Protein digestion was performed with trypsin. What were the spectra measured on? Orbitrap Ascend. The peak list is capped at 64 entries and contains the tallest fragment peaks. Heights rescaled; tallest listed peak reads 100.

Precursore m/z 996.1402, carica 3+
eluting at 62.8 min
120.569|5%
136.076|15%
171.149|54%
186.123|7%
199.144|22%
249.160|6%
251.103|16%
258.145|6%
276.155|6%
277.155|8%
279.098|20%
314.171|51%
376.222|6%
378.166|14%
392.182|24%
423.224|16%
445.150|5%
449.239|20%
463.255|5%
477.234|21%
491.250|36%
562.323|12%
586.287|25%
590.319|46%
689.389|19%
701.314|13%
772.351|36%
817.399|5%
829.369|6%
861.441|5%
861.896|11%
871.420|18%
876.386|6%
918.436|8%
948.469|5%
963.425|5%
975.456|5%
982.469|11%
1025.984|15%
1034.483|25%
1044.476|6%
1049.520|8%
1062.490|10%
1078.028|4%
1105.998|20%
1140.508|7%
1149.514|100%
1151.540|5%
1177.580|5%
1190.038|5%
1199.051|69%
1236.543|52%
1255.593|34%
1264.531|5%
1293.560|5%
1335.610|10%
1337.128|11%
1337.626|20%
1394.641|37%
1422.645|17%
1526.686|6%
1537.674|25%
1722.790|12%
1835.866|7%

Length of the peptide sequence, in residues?
26 residues long.

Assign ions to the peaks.
276.155 (y2 +EK), 423.224 (y3 +F), 586.287 (y4 +Y), 701.314 (y5 +D), 772.351 (y6 +A), 871.420 (y7 +V), 1034.483 (y8 +Y), 1149.514 (y9 +D), 1236.543 (y10 +S), 1335.610 (y11 +V), 1422.645 (y12 +S), 1537.674 (y13 +D), 1722.790 (y14 +K[+57.0215]), 861.896 (y14²⁺), 1835.866 (y15 +L), 918.436 (y15²⁺), 982.469 (y17²⁺ +GA), 1025.984 (y18²⁺ +S), 1105.998 (y19²⁺ +C[+57.0215]), 1199.051 (y21²⁺ +VS), 1255.593 (y22²⁺ +L), 1337.128 (y23²⁺ +Y), 1394.641 (y24²⁺ +D), 199.144 (b2 +VV), 314.171 (b3 +D), 477.234 (b4 +Y), 590.319 (b5 +L), 689.389 (b6 +V), 1151.540 (b11), 258.145 (y2-H2O), 378.166 (y6-NH3²⁺), 1140.508 (y20-H2O²⁺), 1190.038 (y21-H2O²⁺), 1062.490 (b10-H2O), 817.399 (b15-H2O²⁺), 171.149 (a2), 449.239 (a4), 562.323 (a5), 249.160 (internal-YL-CO), 251.103 (internal-DY-CO), 277.155 (internal-YL), 279.098 (internal-DY), 376.222 (internal-YLV), 392.182 (internal-DYL), 463.255 (internal-YLVS), 491.250 (internal-VDYL), 136.076 (imm. Y), 1337.626 (y23²⁺ isotope)

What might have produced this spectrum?
VVDYLVSC[+57.0215]SGALK[+57.0215]DSVSDYVADYFEK
Estimated probability: 0.90

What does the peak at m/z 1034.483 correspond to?
The ion y8 accounts for m/z 1034.483: the last 8 residues (YVADYFEK), charge 1+.

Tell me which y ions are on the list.
y2, y3, y4, y5, y6, y7, y8, y9, y10, y11, y12, y13, y14, y15, y17, y18, y19, y21, y22, y23 and y24.

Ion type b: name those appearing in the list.
b2, b3, b4, b5, b6 and b11.